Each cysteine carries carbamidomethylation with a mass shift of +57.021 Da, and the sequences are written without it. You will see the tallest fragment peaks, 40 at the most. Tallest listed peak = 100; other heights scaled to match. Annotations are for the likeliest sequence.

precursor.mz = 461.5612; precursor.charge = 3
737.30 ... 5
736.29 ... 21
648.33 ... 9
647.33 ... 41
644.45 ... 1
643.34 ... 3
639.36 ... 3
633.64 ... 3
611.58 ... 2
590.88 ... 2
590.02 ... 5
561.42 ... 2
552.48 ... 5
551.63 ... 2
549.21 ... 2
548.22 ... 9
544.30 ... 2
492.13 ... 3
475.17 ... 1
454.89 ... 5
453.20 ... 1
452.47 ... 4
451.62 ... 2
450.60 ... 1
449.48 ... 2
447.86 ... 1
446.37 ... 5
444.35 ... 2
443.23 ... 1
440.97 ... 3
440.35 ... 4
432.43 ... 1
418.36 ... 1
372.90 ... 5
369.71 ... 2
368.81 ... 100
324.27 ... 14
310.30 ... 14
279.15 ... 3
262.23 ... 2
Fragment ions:
492.13	y_4
639.36	y_5
736.29	y_6
368.81	y_6²⁺
548.22	b_4
647.33	b_5
324.27	b_5²⁺
372.90	b_6²⁺
446.37	b_7²⁺
549.21	b_4 M+1
648.33	b_5 M+1
737.30	y_6 M+1
Best candidate: YRDIVPFDDSR
Certainty: 0.99
Error: -0.6 ppm | Order not fixed by the main ion series: Y1-I4, D8-R11

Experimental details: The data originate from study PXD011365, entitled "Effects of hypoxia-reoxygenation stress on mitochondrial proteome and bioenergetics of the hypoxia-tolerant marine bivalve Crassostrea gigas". Derived from Magallana gigas. Recorded for this sample: material: gill mitochondria; extract: phosphoprotein-enriched mitochondrial proteins. Cleaved with trypsin. Fragment tolerance: 0.5 m/z.